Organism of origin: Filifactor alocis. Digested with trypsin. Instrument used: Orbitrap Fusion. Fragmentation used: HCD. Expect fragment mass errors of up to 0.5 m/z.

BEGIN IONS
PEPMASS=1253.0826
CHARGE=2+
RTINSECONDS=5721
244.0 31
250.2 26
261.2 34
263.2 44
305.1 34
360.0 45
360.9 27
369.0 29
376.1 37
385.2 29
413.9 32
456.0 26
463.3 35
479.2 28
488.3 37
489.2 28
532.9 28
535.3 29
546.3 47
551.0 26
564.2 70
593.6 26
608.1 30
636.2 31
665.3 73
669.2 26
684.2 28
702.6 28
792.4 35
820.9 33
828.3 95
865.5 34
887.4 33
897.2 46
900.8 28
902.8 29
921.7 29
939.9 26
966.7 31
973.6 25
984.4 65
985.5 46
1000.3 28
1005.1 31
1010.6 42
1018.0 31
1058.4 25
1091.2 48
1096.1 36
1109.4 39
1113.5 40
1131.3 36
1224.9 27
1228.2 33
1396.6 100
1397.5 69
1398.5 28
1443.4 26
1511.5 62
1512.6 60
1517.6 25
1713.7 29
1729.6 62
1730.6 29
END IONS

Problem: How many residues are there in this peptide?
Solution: A total of 24 residues.

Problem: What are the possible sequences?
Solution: M(+15.99)DLFLGVAMDPDAEGVYTTGTSAK
ID confidence: very likely

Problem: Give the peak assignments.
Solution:
mz,ion
305.1,y3
376.1,b3
463.3,y5
564.2,y6
636.2,b5
665.3,y7
792.4,b7
828.3,y8
984.4,y10
985.5,y10 M+1
1109.4,b10
1113.5,y11
1396.6,y14
1397.5,y14 M+1
1511.5,y15
1512.6,y15 M+1
1713.7,y17

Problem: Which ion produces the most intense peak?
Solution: The peak at m/z 1396.6 is assigned to y14, which represents the last 14 residues (PDAEGVYTTGTSAK), charge 1+.

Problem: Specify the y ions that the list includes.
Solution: y3, y5, y6, y7, y8, y10, y11, y14, y15 and y17.